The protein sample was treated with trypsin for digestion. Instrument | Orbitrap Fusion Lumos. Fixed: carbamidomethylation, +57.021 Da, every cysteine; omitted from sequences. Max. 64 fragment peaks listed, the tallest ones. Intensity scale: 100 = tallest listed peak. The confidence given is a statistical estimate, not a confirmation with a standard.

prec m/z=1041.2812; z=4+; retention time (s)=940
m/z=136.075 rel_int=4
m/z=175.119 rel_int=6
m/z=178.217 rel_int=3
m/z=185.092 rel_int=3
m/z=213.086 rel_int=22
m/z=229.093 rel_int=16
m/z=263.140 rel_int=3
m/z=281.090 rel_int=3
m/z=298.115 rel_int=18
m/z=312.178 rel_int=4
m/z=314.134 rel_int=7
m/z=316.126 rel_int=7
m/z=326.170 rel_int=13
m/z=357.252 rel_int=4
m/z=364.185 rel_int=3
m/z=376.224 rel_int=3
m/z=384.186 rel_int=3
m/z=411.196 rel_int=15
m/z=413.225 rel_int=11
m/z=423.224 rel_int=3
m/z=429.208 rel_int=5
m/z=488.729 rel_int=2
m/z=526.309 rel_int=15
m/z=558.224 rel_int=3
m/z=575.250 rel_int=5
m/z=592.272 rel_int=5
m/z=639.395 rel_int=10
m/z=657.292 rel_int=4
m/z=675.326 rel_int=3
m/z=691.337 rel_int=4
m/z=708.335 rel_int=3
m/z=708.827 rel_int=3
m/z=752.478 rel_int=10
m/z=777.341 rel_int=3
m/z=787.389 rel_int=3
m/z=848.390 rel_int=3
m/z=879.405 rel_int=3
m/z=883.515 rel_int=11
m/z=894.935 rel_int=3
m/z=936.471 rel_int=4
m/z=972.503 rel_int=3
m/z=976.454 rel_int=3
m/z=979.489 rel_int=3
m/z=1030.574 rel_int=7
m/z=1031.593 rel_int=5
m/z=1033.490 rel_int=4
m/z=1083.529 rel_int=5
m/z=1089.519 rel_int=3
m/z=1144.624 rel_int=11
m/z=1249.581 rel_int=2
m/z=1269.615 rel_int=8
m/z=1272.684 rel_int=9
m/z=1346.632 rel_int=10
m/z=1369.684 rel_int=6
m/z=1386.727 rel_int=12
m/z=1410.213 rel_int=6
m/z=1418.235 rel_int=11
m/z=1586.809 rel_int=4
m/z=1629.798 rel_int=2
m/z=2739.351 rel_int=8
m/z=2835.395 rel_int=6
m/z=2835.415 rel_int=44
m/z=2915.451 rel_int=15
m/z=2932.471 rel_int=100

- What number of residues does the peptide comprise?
  Number of residues: 38.

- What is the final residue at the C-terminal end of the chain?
  That is arginine (R).

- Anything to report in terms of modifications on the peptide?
  The answer is no.

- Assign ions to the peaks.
  y1 +R = 175.119, y2 +H = 312.178, y3 +T = 413.225, y4 +I = 526.309, y5 +I = 639.395, y6 +L = 752.478, y7 +M = 883.515, y9 +NF = 1144.624, y10 +Q = 1272.684, y11 +N = 1386.727, y25^2 = 1369.684, y26 +P = 2835.415, y27 +P = 2932.471, b2 +NN = 229.093, b3 +S = 316.126, b4 +L = 429.208, b5 +Y = 592.272, b6 +V = 691.337, y27-NH3 = 2915.451, b3-H2O = 298.115, b4-H2O = 411.196, b5-NH3 = 575.250, b7-NH3 = 787.389, int(PS) = 185.092, int(PD) = 213.086, int(YV) = 263.140, int(TPD) = 314.134, int(PDL) = 326.170, int(SLY) = 364.185, int(LYV) = 376.224, int(PDLP) = 423.224, imm. Y = 136.075

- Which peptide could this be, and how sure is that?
  NNSLYVLTPDLPPPSSSSHAGALQESLNQNFMLIITHR [secure]

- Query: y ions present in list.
  y1, y2, y3, y4, y5, y6, y7, y9, y10, y11, y25, y26 and y27.

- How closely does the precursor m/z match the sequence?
  The expected m/z is 1041.2811, making the error +0.1 ppm.

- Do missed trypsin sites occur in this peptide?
  No site was missed.